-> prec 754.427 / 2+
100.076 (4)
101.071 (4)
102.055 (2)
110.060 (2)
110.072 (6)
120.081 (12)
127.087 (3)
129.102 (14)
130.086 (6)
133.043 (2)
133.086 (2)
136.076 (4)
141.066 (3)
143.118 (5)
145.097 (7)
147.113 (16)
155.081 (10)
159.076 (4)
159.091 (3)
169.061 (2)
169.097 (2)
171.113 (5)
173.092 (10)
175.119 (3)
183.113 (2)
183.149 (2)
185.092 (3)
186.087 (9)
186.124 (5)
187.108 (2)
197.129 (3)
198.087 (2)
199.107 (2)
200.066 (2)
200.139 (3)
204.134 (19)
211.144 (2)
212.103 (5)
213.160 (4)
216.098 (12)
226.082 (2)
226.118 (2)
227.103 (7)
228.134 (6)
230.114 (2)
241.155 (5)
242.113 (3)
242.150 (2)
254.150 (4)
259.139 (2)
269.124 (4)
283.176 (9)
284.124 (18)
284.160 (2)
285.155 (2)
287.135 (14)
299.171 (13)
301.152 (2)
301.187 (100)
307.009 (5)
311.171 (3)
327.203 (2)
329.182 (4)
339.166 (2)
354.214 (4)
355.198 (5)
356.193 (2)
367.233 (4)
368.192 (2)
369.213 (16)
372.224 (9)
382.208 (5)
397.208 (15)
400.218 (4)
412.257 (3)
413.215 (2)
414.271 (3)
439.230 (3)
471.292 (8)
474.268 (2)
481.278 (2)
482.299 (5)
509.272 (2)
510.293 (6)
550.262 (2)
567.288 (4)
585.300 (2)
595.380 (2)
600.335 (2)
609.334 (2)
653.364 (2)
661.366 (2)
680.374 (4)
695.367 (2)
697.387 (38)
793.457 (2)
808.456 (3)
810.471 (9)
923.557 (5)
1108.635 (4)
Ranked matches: {"ATGGLGQLLPEGLPGK": 0.99}
Mods: none | Formula: C67H114N18O21 | Calculated mass: 1506.8406 Da | Explained intensity: 75% | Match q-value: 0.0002 | Measured neutral mass: 1506.839 Da
Peak labels:
immonium Q 101.071
immonium E 102.055
y1-H2O 129.102
y1-NH3 130.086
TG-H2O internal 141.066
GL-CO internal 143.118
a2 145.097
y1 147.113
b2-H2O 155.081
TG internal 159.076
GL internal 171.113
b2 173.092
LP-CO internal 183.149
GQ internal 186.087
y2-H2O 186.124
y2-NH3 187.108
TGG-H2O internal 198.087
PE-CO internal 199.107
y2 204.134
LP internal 211.144
b3-H2O 212.103
TGG internal 216.098
PE internal 227.103
GGL internal 228.134
b3 230.114
QL internal 242.150
a4 259.139
b4-H2O 269.124
y3-H2O 283.176
PEG internal 284.124
y3-NH3 284.160
GGLG internal 285.155
b4 287.135
LGQ internal 299.171
y3 301.187
TGGL internal 329.182
GLGQ internal 356.193
a5 372.224
b5-H2O 382.208
LPEG internal 397.208
b5 400.218
LGQL internal 412.257
y4 414.271
b6-H2O 439.230
y5 471.292
b7-H2O 567.288
b7 585.300
y6 600.335
b8-H2O 680.374
y7 697.387
b9-H2O 793.457
y8 810.471
y9 923.557
y11 1108.635

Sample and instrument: The analysed material came from Rattus norvegicus. The sample: method: nanoLC-MS/MS, data-dependent acquisition, label-free. Digest: trypsin.